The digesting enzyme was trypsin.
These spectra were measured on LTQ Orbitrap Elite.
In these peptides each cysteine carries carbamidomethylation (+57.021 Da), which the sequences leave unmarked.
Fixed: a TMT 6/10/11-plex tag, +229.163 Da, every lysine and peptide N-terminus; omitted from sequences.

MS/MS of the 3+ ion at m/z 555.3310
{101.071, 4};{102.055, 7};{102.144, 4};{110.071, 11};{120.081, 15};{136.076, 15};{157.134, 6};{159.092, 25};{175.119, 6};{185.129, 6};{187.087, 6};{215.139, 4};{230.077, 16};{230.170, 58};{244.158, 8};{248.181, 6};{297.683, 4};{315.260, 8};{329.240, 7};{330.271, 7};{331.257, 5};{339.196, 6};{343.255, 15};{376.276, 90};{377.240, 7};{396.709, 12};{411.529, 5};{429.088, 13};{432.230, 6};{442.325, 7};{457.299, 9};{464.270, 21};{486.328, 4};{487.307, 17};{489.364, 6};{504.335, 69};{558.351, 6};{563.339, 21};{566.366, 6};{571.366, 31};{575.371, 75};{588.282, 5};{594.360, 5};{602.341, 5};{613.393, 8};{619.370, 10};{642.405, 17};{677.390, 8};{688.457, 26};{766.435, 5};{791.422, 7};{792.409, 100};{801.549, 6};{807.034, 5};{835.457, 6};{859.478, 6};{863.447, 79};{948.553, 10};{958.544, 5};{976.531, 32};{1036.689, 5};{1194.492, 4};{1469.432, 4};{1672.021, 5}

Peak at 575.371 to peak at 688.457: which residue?
Gap: 113.086 | Match: leucine or isoleucine (L/I) | Residue mass: 113.084

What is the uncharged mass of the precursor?
Taking the proton mass 1.00728 off the m/z and then multiplying by 3 gives 1662.971 Da.

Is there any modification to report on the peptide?
No modification to report.

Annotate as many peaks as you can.
b5 = 792.409, y1 = 376.276, b6 = 863.447, y3 = 575.371, y2 = 504.335, intact tag = 230.170, b7 = 976.531, y4 = 688.457, b3 = 563.339, b2 = 464.270, y2-17 = 487.307, int. ND = 230.077, Imm-F = 120.081, y2-17^2 = 244.158, b1 = 377.240, a6 = 835.457, int. AL-28 = 157.134, int. AL = 185.129, y3-17 = 558.351, Imm-Q = 101.071, y2-18 = 486.328

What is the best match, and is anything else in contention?
1) FSVNDALLAQK (firm, 99%)

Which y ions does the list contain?
y1, y2, y3 and y4.

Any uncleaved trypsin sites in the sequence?
None were missed.

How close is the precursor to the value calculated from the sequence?
Against the calculated m/z of 555.3310, the error is +0.1 ppm.